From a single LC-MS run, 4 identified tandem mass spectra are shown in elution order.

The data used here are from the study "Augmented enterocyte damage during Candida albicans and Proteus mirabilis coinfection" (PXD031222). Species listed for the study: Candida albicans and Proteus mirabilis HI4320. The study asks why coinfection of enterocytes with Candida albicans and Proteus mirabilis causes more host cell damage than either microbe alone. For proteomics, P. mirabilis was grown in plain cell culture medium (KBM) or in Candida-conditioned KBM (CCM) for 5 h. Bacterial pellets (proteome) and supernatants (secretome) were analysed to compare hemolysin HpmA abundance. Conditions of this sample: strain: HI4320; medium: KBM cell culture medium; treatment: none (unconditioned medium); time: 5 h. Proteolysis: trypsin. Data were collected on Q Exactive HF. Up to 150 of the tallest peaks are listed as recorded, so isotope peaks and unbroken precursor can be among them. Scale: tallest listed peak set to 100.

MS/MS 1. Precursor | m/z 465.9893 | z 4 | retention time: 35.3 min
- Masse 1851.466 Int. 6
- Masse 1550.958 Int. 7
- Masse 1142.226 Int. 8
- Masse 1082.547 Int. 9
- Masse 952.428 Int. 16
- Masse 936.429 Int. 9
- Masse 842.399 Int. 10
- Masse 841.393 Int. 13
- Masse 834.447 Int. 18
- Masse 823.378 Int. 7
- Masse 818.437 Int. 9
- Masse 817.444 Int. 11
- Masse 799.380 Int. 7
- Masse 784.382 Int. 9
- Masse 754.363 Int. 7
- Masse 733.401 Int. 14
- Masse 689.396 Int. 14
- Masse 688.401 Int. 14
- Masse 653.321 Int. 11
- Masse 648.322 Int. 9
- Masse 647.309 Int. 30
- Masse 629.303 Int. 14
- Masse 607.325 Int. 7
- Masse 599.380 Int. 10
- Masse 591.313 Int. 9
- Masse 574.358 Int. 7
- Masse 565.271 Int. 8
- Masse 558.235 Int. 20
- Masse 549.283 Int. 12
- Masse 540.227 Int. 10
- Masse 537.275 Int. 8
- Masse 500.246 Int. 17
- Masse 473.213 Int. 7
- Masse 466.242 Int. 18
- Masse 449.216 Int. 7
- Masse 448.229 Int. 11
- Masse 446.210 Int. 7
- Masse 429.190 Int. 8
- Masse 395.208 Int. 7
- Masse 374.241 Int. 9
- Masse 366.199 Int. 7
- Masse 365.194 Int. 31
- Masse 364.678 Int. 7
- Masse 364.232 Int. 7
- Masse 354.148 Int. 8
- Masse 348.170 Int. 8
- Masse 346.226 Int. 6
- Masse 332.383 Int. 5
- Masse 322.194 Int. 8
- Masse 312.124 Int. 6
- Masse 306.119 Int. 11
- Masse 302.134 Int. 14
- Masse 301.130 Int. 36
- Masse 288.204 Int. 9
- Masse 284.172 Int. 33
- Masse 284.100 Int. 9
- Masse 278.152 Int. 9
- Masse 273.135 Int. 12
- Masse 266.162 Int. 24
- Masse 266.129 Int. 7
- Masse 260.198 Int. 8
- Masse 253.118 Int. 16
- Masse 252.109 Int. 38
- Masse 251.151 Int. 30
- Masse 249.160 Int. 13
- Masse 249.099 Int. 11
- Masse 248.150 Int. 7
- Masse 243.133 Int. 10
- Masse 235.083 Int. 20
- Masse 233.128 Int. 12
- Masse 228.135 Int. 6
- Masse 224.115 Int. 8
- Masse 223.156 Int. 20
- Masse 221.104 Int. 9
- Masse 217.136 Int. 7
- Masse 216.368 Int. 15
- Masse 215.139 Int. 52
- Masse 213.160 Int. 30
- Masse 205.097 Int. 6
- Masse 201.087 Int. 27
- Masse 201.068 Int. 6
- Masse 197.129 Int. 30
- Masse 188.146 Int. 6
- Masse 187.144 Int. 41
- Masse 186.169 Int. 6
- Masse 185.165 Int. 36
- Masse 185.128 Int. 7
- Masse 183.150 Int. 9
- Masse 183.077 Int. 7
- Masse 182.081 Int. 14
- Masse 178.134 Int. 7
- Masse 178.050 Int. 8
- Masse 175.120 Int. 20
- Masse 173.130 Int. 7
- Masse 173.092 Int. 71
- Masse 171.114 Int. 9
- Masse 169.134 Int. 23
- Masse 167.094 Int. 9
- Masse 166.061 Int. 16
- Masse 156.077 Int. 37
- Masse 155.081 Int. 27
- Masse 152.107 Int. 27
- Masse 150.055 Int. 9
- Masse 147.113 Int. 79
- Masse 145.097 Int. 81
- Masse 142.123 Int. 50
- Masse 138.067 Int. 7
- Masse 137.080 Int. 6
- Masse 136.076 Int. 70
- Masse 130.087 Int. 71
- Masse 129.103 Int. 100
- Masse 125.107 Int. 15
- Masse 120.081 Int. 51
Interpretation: LTAEINHLQGHFSEHK (99%)
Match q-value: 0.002
Neutral mass: 1859.928 Da
Order not fixed by the main ion series: L1-T2, A3-H7, L8-Q9, S13-E14
Peaks accounted for: 120.08 is imm(F) | 129.10 is y1-H2O | 130.09 is y1-NH3 | 147.11 is y1 | 187.14 is a2 | 188.15 is a2 M+1 | 197.13 is b2-H2O | 215.14 is b2 | 266.16 is y2-H2O | 284.17 is y2 | 302.13 is TAE internal | 365.19 is INH internal | 366.20 is INH internal M+1 | 395.21 is y3-H2O | 429.19 is GHFS internal | 500.25 is y4 | 629.30 is y5-H2O | 647.31 is y5 | 784.38 is y6 | 823.38 is y7-H2O | 841.39 is y7 | 842.40 is y7 M+1 | 952.43 is y8-NH3 | 1082.55 is y9

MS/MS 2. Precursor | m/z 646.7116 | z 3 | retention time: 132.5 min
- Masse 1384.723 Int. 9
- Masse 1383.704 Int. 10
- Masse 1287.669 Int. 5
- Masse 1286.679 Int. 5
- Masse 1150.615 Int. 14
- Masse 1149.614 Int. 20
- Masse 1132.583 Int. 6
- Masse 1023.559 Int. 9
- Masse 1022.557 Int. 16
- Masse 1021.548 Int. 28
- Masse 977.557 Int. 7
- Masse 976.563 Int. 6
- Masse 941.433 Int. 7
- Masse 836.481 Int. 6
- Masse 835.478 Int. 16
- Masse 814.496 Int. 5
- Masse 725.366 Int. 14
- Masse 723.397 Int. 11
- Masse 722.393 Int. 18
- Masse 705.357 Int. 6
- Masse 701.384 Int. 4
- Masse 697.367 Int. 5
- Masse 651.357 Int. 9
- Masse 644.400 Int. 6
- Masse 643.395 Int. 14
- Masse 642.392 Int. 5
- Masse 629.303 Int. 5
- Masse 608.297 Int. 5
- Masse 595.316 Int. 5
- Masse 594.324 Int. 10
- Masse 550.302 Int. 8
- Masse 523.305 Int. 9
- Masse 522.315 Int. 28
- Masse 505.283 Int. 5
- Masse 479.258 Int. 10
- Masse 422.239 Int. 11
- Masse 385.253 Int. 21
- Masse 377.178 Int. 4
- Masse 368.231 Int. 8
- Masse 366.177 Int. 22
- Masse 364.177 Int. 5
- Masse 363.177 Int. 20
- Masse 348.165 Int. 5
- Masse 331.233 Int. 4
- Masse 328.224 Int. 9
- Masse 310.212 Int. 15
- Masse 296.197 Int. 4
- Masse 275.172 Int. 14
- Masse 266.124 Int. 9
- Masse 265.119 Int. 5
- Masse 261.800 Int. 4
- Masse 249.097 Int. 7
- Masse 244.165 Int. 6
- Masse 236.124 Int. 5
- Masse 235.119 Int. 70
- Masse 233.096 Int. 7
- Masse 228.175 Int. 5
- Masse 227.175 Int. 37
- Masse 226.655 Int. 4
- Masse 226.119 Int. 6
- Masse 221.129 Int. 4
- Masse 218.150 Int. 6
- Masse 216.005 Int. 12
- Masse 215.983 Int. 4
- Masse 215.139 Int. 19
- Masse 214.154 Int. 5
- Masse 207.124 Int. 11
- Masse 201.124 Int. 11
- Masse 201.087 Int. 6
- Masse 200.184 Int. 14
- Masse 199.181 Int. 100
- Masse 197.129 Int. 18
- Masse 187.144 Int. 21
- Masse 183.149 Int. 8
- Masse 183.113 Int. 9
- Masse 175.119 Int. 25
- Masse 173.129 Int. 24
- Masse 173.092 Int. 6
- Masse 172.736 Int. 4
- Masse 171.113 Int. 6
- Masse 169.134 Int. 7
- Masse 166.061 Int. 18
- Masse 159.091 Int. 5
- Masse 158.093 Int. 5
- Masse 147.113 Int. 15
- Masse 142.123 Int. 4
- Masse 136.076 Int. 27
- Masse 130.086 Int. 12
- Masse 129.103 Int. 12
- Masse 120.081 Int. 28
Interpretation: LIITLPHQWIAEHPLR selected as M+1 (98%)
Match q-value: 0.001
Neutral mass: 1937.113 Da (M+1 peak)
Order not fixed by the main ion series: I3-P6, P14-L15
Peaks accounted for: 158.09 is y1-NH3 | 159.09 is imm(W) | 175.12 is y1 | 199.18 is a2 | 200.18 is a2 M+1 | 227.18 is b2 | 310.21 is IIT-H2O internal | 328.22 is IIT internal | 363.18 is PHQ internal | 364.18 is PHQ internal M+1 | 368.23 is y3-NH3 | 385.25 is y3 | 505.28 is y4-NH3 | 522.32 is y4 | 651.36 is y5 | 722.39 is y6 | 723.40 is y6 M+1 | 835.48 is y7 | 836.48 is y7 M+1 | 1021.55 is y8 | 1022.56 is y8 M+1 | 1023.56 is y8 M+2 | 1132.58 is y9-NH3 | 1149.61 is y9 | 1150.62 is y9 M+1 | 1286.68 is y10

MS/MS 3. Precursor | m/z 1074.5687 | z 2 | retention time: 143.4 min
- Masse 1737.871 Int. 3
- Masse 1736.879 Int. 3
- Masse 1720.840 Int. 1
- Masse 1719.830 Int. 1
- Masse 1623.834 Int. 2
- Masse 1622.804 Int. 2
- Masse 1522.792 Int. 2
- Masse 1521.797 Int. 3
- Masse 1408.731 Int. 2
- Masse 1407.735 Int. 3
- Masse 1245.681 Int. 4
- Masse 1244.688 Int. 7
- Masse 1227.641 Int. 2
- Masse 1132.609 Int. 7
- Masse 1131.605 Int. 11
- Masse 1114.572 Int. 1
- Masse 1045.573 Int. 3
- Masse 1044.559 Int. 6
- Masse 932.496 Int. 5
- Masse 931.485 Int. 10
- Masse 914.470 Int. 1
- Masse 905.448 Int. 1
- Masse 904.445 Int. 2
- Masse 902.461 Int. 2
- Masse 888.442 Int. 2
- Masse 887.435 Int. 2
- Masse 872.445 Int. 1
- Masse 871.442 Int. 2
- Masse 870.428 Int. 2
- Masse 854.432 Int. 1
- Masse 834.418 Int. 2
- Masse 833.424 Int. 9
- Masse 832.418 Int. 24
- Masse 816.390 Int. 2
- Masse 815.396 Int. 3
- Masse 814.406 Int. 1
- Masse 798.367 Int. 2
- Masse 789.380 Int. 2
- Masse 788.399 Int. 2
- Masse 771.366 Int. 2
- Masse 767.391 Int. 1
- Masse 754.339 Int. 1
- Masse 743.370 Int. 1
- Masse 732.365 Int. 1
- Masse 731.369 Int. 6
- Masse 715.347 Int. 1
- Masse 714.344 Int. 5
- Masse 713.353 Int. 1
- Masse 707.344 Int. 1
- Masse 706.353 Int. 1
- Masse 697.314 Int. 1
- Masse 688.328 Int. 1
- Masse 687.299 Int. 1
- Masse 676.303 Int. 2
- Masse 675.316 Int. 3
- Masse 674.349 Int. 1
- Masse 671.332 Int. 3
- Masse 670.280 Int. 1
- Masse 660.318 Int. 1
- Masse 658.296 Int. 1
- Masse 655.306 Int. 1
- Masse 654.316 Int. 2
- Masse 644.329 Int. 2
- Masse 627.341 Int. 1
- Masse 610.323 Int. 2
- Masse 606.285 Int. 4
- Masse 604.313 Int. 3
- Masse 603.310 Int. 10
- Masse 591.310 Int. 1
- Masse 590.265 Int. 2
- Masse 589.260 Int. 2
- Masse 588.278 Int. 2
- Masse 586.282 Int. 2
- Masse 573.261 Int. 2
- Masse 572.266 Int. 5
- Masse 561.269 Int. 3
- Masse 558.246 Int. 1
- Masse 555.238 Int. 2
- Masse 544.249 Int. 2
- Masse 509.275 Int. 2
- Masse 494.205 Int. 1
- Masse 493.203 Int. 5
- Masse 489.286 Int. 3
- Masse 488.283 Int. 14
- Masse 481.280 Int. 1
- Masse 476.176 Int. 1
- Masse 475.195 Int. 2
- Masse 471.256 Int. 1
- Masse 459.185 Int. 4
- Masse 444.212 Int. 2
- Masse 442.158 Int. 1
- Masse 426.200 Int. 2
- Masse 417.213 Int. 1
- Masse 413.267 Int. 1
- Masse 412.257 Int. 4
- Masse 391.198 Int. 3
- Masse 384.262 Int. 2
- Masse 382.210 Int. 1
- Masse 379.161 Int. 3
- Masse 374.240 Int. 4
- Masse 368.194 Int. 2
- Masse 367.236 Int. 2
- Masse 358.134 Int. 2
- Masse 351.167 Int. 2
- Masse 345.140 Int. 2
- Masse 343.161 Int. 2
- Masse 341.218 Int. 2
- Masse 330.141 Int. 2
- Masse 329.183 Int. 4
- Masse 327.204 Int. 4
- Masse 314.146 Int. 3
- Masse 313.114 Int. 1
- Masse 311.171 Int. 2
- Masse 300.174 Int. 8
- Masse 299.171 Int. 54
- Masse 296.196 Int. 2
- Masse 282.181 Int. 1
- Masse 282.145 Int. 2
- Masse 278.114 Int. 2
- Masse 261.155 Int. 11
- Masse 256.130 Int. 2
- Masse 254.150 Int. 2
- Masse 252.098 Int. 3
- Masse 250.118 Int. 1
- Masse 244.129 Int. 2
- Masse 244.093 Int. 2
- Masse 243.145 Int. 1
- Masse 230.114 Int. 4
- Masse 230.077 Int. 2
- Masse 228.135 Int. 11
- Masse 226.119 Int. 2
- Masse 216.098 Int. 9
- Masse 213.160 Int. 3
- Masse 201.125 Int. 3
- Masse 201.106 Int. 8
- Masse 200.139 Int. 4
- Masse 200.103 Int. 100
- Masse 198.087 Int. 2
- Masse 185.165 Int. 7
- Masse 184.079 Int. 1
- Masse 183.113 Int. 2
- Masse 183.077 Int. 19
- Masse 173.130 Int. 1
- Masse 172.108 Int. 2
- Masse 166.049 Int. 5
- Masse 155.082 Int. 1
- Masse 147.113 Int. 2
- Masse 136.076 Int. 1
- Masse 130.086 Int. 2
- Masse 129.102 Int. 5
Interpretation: AQVINTNYLSLVTQN(deam)NLNK (98%)
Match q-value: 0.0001
Neutral mass: 2147.123 Da
Order not fixed by the main ion series: A1-Q2, N5-T6
Peaks accounted for: 129.10 is y1-H2O | 130.09 is y1-NH3 | 136.08 is imm(Y) | 147.11 is y1 | 172.11 is a2 | 173.13 is LS-CO internal | 183.08 is b2-NH3 | 183.11 is LS-H2O internal | 184.08 is b2-NH3 M+1 | 185.17 is VI-CO internal | 198.09 is NT-H2O internal | 200.10 is b2 | 200.14 is QV-CO internal | 201.11 is b2 M+1 | 201.13 is LS internal | 213.16 is VI internal | 216.10 is NT internal | 228.14 is QV internal | 230.08 is N(deam)N internal | 230.11 is TQ internal | 243.15 is y2-H2O | 244.09 is QN(deam) internal | 244.13 is y2-NH3 | 250.12 is NY-CO internal | 261.16 is y2 | 278.11 is NY internal | 282.15 is b3-NH3 | 299.17 is b3 | 300.17 is b3 M+1 | 311.17 is INT-H2O internal | 327.20 is VIN internal | 329.18 is INT internal | 330.14 is NTN internal | 341.22 is QVI internal | 343.16 is N(deam)NL internal | 345.14 is TQN(deam) internal | 358.13 is QN(deam)N internal | 374.24 is y3 | 379.16 is TNY internal | 384.26 is a4 | 391.20 is NYL internal | 412.26 is b4 | 444.21 is VTQN(deam) internal | 459.19 is TQN(deam)N internal | 471.26 is y4-NH3 | 488.28 is y4 | 489.29 is y4 M+1 | 493.20 is NTNY internal | 494.21 is NTNY internal M+1 | 509.28 is b5-NH3 | 586.28 is y5-NH3 | 603.31 is y5 | 604.31 is y5 M+1 | 610.32 is b6-NH3 | 627.34 is b6 | 714.34 is y6-NH3 | 715.35 is y6-NH3 M+1 | 731.37 is y6 | 814.41 is y7-H2O | 815.40 is y7-NH3 | 832.42 is y7 | 833.42 is y7 M+1 | 887.44 is b8-NH3 | 888.44 is b8-NH3 M+1 | 904.45 is b8 | 905.45 is b8 M+1 | 931.49 is y8 | 932.50 is y8 M+1 | 1044.56 is y9 | 1114.57 is y10-NH3 | 1131.61 is y10 | 1132.61 is y10 M+1 | 1244.69 is y11 | 1245.68 is y11 M+1 | 1407.74 is y12 | 1408.73 is y12 M+1 | 1521.80 is y13 | 1522.79 is y13 M+1 | 1736.88 is y15 | 1737.87 is y15 M+1

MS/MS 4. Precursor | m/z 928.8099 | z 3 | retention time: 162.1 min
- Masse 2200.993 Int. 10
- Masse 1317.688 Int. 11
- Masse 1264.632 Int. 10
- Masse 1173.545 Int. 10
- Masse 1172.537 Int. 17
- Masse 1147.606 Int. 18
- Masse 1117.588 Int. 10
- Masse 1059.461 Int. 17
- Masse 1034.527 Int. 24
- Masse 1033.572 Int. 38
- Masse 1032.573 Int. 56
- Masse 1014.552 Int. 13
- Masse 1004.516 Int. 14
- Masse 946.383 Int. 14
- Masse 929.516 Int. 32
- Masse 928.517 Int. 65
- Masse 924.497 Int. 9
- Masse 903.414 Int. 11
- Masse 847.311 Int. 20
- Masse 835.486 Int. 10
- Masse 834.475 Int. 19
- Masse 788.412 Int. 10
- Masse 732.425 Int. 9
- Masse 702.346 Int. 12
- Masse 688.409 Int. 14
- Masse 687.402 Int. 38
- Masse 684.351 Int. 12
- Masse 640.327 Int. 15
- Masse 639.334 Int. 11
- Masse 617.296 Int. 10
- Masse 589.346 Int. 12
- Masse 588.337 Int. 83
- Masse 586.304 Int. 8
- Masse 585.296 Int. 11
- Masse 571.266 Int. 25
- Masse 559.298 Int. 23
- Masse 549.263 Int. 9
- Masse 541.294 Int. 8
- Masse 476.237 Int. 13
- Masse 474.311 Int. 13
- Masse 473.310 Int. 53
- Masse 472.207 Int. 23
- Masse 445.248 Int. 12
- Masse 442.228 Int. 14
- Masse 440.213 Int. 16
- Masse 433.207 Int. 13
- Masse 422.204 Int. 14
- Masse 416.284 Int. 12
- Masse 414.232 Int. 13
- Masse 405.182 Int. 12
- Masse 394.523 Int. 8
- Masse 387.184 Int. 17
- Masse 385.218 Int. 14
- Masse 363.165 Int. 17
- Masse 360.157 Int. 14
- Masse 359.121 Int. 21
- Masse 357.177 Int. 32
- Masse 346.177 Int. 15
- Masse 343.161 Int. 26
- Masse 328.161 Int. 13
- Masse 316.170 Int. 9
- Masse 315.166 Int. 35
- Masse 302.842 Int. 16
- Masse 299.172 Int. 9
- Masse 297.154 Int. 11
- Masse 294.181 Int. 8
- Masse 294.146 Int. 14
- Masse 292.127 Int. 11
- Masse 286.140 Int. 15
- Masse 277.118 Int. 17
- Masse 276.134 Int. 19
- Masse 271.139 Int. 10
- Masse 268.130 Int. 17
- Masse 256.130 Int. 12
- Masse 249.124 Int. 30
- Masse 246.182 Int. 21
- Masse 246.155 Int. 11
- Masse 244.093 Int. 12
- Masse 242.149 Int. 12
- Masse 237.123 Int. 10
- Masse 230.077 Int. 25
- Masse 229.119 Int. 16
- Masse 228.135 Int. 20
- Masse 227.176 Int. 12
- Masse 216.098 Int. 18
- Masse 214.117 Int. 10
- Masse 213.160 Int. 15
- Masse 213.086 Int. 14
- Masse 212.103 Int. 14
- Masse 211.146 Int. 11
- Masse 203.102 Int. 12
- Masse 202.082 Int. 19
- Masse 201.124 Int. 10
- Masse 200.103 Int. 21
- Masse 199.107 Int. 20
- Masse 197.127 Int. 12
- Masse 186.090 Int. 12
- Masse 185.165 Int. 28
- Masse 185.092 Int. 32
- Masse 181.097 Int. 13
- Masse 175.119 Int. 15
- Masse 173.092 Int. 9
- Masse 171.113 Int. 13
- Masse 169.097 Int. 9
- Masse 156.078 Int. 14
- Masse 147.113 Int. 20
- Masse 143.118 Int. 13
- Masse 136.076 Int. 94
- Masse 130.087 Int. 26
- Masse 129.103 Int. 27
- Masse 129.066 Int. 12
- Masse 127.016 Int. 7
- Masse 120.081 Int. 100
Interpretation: TTTTAMISNIYAQAGLDPTFVN(deam)GGLVK (99%)
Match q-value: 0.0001
Neutral mass: 2783.408 Da
Order not fixed by the main ion series: T3-A5, M6-I10, Y11-A14, G15-L16, P18-T19, G24-L25
Peaks accounted for: 120.08 is imm(F) | 129.10 is y1-H2O | 130.09 is y1-NH3 | 136.08 is imm(Y) | 147.11 is y1 | 185.09 is b2-H2O | 203.10 is b2 | 228.14 is GGL internal | 230.08 is N(deam)GG internal | 242.15 is AGL internal | 246.18 is y2 | 271.14 is AQA internal | 286.14 is b3-H2O | 297.15 is ISN-H2O internal | 315.17 is ISN internal | 316.17 is AMI internal | 328.16 is AQAG internal | 343.16 is N(deam)GGL internal | 346.18 is PTF internal | 357.18 is AGLD internal | 363.17 is YAQ internal | 387.18 is b4-H2O | 405.18 is TTAM internal | 416.28 is y4 | 445.25 is PTFV internal | 473.31 is y5 | 474.31 is y5 M+1 | 476.24 is b5 | 588.34 is y6 | 617.30 is PTFVN(deam)G internal | 687.40 is y7 | 688.41 is y7 M+1 | 702.35 is b7-H2O | 834.48 is y8 | 835.49 is y8 M+1 | 903.41 is b9-H2O | 1014.55 is y10-H2O | 1032.57 is y10 | 1033.57 is y10 M+1 | 1034.53 is b10 | 1147.61 is y11 | 1317.69 is y13